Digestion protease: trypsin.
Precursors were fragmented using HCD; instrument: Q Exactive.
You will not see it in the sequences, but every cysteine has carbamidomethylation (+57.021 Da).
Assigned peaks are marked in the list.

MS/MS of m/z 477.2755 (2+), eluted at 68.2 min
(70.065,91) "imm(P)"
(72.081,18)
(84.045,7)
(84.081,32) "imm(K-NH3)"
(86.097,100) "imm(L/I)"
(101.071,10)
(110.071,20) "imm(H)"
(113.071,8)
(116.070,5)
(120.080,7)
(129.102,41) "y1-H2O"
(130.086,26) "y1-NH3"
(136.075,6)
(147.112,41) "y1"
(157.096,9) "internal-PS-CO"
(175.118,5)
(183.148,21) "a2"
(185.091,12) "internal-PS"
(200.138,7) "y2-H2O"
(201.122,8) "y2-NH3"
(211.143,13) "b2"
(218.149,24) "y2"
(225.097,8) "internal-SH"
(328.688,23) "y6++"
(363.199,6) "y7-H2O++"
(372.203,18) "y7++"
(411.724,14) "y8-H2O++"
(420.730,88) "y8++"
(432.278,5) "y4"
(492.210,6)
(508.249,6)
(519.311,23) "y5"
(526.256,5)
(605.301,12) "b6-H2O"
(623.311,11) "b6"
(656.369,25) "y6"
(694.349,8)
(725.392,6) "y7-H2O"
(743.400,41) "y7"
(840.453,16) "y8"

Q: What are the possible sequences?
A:
1) LPSHSTIAK (confidence 99%)

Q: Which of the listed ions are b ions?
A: b2 and b6.

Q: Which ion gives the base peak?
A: At m/z 86.097: imm(L/I), corresponding to the immonium ion of leucine or isoleucine.

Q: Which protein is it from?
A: Methylcrotonoyl-CoA carboxylase subunit alpha, mitochondrial (Mccc1, Q99MR8), residues 493 to 501.